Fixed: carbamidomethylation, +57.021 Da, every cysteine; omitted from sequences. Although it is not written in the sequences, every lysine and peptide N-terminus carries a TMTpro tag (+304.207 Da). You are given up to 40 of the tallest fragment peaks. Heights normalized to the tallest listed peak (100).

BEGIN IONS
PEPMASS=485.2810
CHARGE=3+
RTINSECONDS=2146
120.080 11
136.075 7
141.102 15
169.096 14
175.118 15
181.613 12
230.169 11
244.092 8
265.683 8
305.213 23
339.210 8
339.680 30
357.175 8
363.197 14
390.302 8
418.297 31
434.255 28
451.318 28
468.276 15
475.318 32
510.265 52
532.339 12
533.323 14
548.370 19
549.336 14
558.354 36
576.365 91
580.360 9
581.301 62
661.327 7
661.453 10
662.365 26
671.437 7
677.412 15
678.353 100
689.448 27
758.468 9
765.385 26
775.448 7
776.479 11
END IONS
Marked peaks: {"y1 +R": 175.118, "y3 +ST": 363.197, "y4 +F": 510.265, "y5 +A": 581.301, "y6 +P": 678.353, "y6(2+)": 339.680, "y7 +S": 765.385, "b1 +L": 418.297, "b2 +G": 475.318, "b3 +T": 576.365, "b4 +L": 689.448, "b5 +S": 776.479, "y6-NH3": 661.327, "b3-H2O": 558.354, "b4-H2O": 671.437, "b5-H2O": 758.468, "a1": 390.302, "a3": 548.370, "a4": 661.453, "internal PA-CO": 141.102, "internal PA": 169.096, "immonium F": 120.080, "whole tag": 305.213}
Potential peptides:
1) LGTLSPAFSTR (secure)
Modifications: only the fixed ones
Elemental formula: C59[13C]7H109N15[15N]2O19
Theoretical neutral mass: 1452.8261 Da
Precursor error: -3.4 ppm
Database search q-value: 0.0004
From protein: Staphylococcal nuclease domain-containing protein 1 (SND1, Q7KZF4)
Species: Homo sapiens
Neutral mass: 1452.821 Da
Residues whose order the peaks leave open: S9-T10

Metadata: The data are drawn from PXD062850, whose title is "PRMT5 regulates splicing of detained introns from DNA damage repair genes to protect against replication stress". Sample from Homo sapiens. Experimental condition: material: Merkel cell carcinoma cells. Digested with trypsin. Peptides were fragmented with HCD and the spectra were recorded on Orbitrap Eclipse.